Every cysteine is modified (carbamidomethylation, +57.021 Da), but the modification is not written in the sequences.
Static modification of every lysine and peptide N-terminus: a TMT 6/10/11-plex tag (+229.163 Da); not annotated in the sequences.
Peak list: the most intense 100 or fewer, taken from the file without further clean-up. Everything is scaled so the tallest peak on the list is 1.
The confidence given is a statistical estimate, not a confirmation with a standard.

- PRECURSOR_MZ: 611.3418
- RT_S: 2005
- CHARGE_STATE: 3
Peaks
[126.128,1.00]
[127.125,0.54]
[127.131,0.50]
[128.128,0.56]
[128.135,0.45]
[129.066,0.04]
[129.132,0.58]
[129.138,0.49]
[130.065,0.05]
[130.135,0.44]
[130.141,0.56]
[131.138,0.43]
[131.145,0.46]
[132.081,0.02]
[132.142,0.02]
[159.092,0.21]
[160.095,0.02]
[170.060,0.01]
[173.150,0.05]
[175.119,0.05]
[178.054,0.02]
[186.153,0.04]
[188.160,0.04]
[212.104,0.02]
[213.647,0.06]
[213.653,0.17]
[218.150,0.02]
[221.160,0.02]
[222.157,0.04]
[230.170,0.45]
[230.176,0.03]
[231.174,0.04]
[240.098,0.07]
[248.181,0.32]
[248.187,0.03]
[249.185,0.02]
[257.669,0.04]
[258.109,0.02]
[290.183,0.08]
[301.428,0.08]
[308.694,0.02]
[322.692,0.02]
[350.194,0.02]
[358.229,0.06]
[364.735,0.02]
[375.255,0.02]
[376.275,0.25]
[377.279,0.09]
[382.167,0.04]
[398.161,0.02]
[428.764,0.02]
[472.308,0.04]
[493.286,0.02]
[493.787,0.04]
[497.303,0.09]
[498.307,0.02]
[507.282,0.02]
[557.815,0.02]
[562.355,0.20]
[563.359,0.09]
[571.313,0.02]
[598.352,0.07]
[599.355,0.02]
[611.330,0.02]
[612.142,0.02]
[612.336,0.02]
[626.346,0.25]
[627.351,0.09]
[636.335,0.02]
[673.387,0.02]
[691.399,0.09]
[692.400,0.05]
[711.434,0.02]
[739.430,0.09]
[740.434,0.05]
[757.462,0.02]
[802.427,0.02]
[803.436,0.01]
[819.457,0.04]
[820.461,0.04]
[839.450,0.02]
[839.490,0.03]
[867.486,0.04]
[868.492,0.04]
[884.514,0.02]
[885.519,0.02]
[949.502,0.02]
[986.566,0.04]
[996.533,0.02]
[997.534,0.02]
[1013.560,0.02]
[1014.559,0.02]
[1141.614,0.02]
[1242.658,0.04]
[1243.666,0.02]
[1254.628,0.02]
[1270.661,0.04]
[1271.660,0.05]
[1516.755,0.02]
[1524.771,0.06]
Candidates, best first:
1. QRELQEQEWK, probability 99%
Mods: only the fixed ones
Elemental formula: C75[13C]8H132N20[15N]2O24
Precursor mass error: +2.3 ppm
Share of listed intensity explained: 81%
Bonds covered: 7 of 9
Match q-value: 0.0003
Precursor neutral mass: 1831.004 Da
Order not shown by the fragments: E3-Q5
Matched peaks: 376.28 = y1; 562.36 = y2; 691.40 = y3; 819.46 = y4; 358.23 = b1; 257.67 = b2++; 884.51 = b5; 1013.56 = b6; 507.28 = b6++; 1141.61 = b7; 571.31 = b7++; 1270.66 = b8; 673.39 = y3-H2O; 802.43 = y4-NH3; 497.30 = b2-NH3; 626.35 = b3-NH3; 739.43 = b4-NH3; 867.49 = b5-NH3; 996.53 = b6-NH3; 1242.66 = a8; 159.09 = W immonium; 230.17 = whole tag; 126.13 = reporter ion; 127.13 = reporter ion; 127.13 = reporter ion; 128.13 = reporter ion; 128.14 = reporter ion; 129.13 = reporter ion; 129.14 = reporter ion; 130.14 = reporter ion; 130.14 = reporter ion; 131.14 = reporter ion; 131.15 = reporter ion; 132.14 = reporter ion isotope; 160.10 = W immonium isotope; 231.17 = whole tag isotope; 377.28 = y1 isotope; 498.31 = b2-NH3 isotope; 563.36 = y2 isotope; 627.35 = b3-NH3 isotope; 692.40 = y3 isotope; 740.43 = b4-NH3 isotope; 803.44 = y4-NH3 isotope; 868.49 = b5-NH3 isotope; 885.52 = b5 isotope; 997.53 = b6-NH3 isotope; 1014.56 = b6 isotope; 1243.67 = a8 isotope; 1271.66 = b8 isotope

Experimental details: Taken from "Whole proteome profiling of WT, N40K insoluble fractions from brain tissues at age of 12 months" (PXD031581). The sample comes from Mus musculus. Sample details: run type: fraction series; material: hippocampus; time: 12 months of age; extract: RIPA-insoluble fraction (8 M urea, 2% SDS); tmt mix: wild type and N40K transgenic; fraction: 34. Proteolytic enzyme: trypsin. Spectra were acquired by HCD fragmentation; the instrument was Q Exactive HF.